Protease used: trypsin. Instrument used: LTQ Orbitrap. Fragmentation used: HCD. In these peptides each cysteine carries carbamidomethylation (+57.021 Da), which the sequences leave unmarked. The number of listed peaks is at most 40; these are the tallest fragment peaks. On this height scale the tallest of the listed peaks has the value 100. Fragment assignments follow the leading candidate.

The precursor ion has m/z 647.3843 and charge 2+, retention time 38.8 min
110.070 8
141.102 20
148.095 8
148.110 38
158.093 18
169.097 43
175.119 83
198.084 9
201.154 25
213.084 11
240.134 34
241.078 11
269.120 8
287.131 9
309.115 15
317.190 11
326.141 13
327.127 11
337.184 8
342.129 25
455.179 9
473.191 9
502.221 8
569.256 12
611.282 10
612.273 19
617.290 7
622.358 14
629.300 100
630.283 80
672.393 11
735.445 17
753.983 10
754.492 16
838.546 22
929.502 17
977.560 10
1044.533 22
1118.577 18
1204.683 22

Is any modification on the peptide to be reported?
Yes, namely a deuterated dimethyl label on the N-terminus and a deuterated dimethyl label on K2.

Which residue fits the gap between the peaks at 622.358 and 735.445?
A gap of 113.087 fits leucine or isoleucine (L/I), residue mass 113.084.

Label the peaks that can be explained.
y1 +R: 175.119
y3 +AA: 317.190
y6 +LLE: 672.393
y8 +QE: 929.502
y9 +D: 1044.533
y10 +K[+32.0564]: 1204.683
b5: 622.358
b6 +L: 735.445
b8 +LE: 977.560
y1-NH3: 158.093

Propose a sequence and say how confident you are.
[+32.0564]-GK[+32.0564]DQELLEAAR, probable, 90%

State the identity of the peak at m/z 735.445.
The peak at m/z 735.445 comes from b6, that is, the first 6 residues (GKDQEL), charge 1+.

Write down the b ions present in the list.
b5, b6 and b8.

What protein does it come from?
Ankyrin repeat and sterile alpha motif domain-containing protein 1B (Anks1b, Q8BIZ1), residues 2 to 12.